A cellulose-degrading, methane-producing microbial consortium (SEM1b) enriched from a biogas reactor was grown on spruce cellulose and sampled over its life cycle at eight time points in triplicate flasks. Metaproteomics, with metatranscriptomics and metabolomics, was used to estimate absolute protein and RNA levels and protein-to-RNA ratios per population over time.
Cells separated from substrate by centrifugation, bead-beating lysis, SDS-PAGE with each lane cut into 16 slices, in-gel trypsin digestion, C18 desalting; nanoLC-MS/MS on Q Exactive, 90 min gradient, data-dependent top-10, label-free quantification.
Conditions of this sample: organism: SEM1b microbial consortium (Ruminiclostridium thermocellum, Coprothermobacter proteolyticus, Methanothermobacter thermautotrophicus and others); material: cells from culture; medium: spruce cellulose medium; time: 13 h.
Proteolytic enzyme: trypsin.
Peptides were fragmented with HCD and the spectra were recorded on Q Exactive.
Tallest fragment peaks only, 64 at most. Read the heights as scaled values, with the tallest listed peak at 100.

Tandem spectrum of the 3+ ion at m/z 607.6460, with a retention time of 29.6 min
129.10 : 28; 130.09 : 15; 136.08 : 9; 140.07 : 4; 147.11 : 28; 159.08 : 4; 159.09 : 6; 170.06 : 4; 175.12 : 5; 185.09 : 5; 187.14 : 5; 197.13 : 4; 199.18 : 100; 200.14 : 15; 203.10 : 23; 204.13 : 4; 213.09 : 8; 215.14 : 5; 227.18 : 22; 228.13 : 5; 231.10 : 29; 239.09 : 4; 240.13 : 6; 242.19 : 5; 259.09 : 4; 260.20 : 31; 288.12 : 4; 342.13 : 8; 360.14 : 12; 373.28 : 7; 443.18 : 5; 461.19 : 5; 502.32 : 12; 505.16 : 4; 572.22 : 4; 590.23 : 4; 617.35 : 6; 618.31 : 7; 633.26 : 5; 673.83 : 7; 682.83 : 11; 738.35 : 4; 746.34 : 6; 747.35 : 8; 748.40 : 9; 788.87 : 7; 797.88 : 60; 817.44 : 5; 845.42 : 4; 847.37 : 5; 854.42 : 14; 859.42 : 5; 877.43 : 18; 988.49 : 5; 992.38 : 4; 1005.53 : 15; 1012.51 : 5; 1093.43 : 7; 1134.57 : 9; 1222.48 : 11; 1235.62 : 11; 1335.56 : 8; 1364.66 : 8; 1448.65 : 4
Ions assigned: 199.18 [a2] | 797.88 [y13^2+] | 260.20 [y2] | 231.10 [internal-TE] | 129.10 [y1-H2O] | 147.11 [y1] | 203.10 [internal-TE-CO] | 227.18 [b2] | 877.43 [y7] | 130.09 [y1-NH3] | 1005.53 [y8] | 854.42 [y14^2+] | 360.14 [internal-TEE] | 502.32 [y4] | 682.83 [y11^2+] | 1235.62 [y10] | 1134.57 [y9] | 748.40 [y6] | 747.35 [y12^2+] | 213.09 [internal-TE-H2O] | 1364.66 [y11] | 342.13 [internal-TEE-H2O] | 788.87 [y13-H2O^2+] | 618.31 [y10^2+] | 373.28 [y3] | 673.83 [y11-H2O^2+] | 617.35 [y5] | 215.14 [internal-IT] | 187.14 [y3^2+] | 242.19 [y2-H2O] | 859.42 [y7-H2O] | 461.19 [internal-TEET] | 259.09 [internal-EE] | 738.35 [y12-H2O^2+] | 845.42 [y14-H2O^2+] | 505.16 [internal-EMDE] | 197.13 [internal-IT-H2O] | 1448.65 [b12]
Possible peptides:
* IITEETEKEMDEILK, probability 99%
PTMs: none; Formula: C78H133N17O30S; Mass error: +2.0 ppm; Backbone bonds with an ion: 14 of 14; Organism: Methanothermobacter thermautotrophicus